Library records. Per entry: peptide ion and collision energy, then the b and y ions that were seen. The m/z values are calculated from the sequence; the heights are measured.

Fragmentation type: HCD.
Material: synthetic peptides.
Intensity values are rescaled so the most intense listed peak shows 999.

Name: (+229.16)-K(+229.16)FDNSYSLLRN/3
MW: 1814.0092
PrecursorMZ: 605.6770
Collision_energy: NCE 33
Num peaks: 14
133.061 75 y1
294.218 100 b1++
367.752 50 b2++
425.265 999 b3++
482.287 100 b4++
525.803 125 b5++
602.362 75 y5
607.335 100 b6++
650.851 225 b7++
707.393 150 b8++
763.935 75 b9++
765.425 50 y6
852.457 50 y7
966.500 125 y8

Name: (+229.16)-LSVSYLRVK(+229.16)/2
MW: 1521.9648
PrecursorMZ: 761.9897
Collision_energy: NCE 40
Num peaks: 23
343.254 799 b1
372.768 20 y4++
376.276 809 y1
430.286 759 b2
454.300 30 y5++
475.344 410 y2
497.816 20 y6++
524.821 260 b7++
529.355 310 b3
547.350 50 y7++
574.355 50 b8++
590.866 50 y8++
616.387 380 b4
631.445 110 y3
744.529 80 y4
779.450 330 b5
892.534 350 b6
907.593 150 y5
994.625 440 y6
1048.635 160 b7
1093.693 260 y7
1147.704 70 b8
1180.725 999 y8

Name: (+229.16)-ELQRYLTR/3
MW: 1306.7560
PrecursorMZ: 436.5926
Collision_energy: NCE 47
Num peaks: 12
175.119 889 y1
276.167 270 y2
354.711 20 y5++
359.213 999 b1
378.732 270 b4++
389.251 220 y3
418.741 20 y6++
460.264 30 b5++
472.297 260 b2
475.283 40 y7++
552.314 170 y4
600.355 100 b3

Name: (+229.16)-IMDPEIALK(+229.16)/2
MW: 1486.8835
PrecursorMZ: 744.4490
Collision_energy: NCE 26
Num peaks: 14
343.254 140 b1
376.276 110 y1
474.295 80 b2
489.360 50 y2
560.397 70 y3
589.322 999 b3
673.481 50 y4
815.417 50 b5
899.576 959 y6
928.501 40 b6
999.538 50 b7
1014.603 70 y7
1112.622 50 b8
1145.644 150 y8

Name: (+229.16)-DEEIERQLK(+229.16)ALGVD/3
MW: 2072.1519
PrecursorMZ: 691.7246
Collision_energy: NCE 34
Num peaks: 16
233.113 222 y2
345.197 999 b1
474.240 555 b2
501.259 777 b6++
565.288 222 b7++
603.282 999 b3
614.882 888 y9++
716.366 555 b4
735.946 444 y11++
800.459 333 b9++
831.514 111 y6
845.409 333 b5
864.988 444 y13++
892.520 222 b11++
921.030 111 b12++
1072.656 111 y8

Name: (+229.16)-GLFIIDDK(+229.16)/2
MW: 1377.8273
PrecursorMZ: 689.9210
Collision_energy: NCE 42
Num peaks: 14
287.192 809 b1
376.276 999 y1
400.276 799 b2
491.303 460 y2
547.344 809 b3
606.330 190 y3
660.428 350 b4
719.414 190 y4
773.512 100 b5
832.498 80 y5
888.539 140 b6
979.566 60 y6
1003.566 100 b7
1092.650 20 y7

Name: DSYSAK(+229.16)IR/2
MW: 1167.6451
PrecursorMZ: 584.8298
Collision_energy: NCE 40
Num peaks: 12
175.119 999 y1
203.066 130 b2
288.203 80 y2
358.753 40 y4++
366.130 60 b3
402.269 60 y5++
483.800 100 y6++
527.316 490 y7++
645.461 50 y3
803.530 160 y5
881.457 160 b6
966.593 60 y6

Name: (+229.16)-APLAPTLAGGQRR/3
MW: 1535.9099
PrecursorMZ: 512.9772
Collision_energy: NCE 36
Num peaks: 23
175.119 260 y1
258.654 20 y4++
287.164 40 y5++
301.207 460 b1
322.683 90 y6++
331.220 10 y2
379.225 80 y7++
398.260 50 b2
478.275 300 y9++
511.344 430 b3
516.300 30 y4
570.336 40 y11++
573.322 160 y5
582.381 999 b4
618.862 659 y12++
644.359 190 y6
681.906 120 b12++
757.443 40 y7
780.482 210 b6
858.490 30 y8
893.566 20 b7
955.543 80 y9
1026.580 10 y10

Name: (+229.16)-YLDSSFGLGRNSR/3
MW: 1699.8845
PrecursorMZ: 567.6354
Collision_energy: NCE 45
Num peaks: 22
175.119 619 y1
262.151 110 y2
295.162 30 y5++
351.704 20 y6++
376.194 190 y3
380.215 40 y7++
393.234 639 b1
453.749 50 y8++
497.265 50 y9++
506.318 360 b2
540.781 400 y10++
589.316 20 y5
598.294 50 y11++
621.345 999 b3
654.836 40 y12++
663.356 20 b10++
708.377 410 b4
763.894 30 b12++
795.409 340 b5
942.477 50 b6
999.498 70 b7
1080.554 30 y10

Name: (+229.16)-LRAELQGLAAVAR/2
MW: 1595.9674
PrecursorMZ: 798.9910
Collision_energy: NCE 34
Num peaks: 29
175.119 829 y1
246.156 90 y2
343.254 170 b1
345.224 30 y3
416.262 60 y4
470.793 100 b6++
487.299 60 y5
555.845 549 b8++
570.393 20 b3
591.364 999 b9++
600.383 30 y6
626.882 719 b10++
627.867 80 y12++
657.404 130 y7
676.417 220 b11++
699.435 160 b4
711.935 130 b12++
785.463 100 y8
812.519 50 b5
898.547 280 y9
940.578 60 b6
997.599 170 b7
1027.589 90 y10
1098.627 360 y11
1110.683 80 b8
1181.720 110 b9
1252.757 190 b10
1351.826 140 b11
1422.863 350 b12

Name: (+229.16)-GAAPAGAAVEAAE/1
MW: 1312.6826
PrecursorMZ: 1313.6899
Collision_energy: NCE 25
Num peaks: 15
287.192 30 b1
358.229 150 b2
429.266 779 b3
526.319 40 b4
597.356 390 b5
654.377 160 b6
725.414 529 b7
796.451 609 b8
885.431 769 y10
895.520 999 b9
956.468 170 y11
1024.562 929 b10
1027.505 30 y12
1095.600 869 b11
1166.637 899 b12

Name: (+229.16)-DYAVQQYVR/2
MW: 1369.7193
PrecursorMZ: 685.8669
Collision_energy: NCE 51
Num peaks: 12
175.119 420 y1
274.187 60 y2
345.197 789 b1
437.251 30 y3
508.260 729 b2
565.309 20 y4
579.298 999 b3
678.366 240 b4
693.368 10 y5
792.436 10 y6
806.425 70 b5
1026.537 20 y8